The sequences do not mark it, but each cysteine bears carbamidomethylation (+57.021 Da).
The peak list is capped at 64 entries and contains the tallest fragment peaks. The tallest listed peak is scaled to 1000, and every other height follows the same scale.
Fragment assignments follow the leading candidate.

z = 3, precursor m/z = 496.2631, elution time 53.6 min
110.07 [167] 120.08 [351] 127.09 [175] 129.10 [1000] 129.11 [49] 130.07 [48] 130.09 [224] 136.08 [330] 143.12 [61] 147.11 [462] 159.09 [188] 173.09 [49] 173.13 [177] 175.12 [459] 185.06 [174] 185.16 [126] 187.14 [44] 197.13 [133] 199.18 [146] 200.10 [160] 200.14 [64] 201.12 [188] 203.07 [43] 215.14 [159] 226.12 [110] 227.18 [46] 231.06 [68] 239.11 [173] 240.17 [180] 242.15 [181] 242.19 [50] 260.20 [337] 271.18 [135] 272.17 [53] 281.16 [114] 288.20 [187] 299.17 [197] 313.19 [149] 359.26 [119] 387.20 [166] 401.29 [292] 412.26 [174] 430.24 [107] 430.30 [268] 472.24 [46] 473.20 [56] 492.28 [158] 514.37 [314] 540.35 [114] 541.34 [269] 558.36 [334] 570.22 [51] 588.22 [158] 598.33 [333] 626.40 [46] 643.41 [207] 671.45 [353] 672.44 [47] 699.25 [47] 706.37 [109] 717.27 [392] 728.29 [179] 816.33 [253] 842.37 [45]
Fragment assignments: 147.11 -> y1 +K | 260.20 -> y2 +I | 359.26 -> y3 +V | 430.30 -> y4 +A | 558.36 -> y5 +Q | 671.45 -> y6 +I | 231.06 -> b2 +DD | 473.20 -> b4 +NK | 588.22 -> b5 +D | 717.27 -> b6 +E | 816.33 -> b7 +V | 129.10 -> y1-H2O | 130.09 -> y1-NH3 | 242.19 -> y2-H2O | 541.34 -> y5-NH3 | 570.22 -> b5-H2O | 699.25 -> b6-H2O | 203.07 -> a2 | 299.17 -> QAV internal | 313.19 -> IQA internal | 412.26 -> VIQA internal | 472.24 -> KDEV internal
Leading candidate: DDNKDEVIQAVIK
Est. probability: 99%
Other possibilities: none
Modified residues: none | From protein: Enolase-phosphatase E1 (DPMN_088339, A0A9D4QWB2) | Protein positions: 91-103 | Species: Dreissena polymorpha | Order not fixed by the main ion series: N3-K4

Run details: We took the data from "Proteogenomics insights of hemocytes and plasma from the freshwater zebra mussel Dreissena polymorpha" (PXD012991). Sample organism: Dreissena polymorpha. Proteogenomic study of zebra mussel hemolymph combining RNA-seq-derived protein databases with shotgun proteomics to discover immune proteins in hemocytes and plasma. Four hemolymph-derived protein samples were analysed. The proteins underwent trypsin digestion. The peptides were measured on Q Exactive.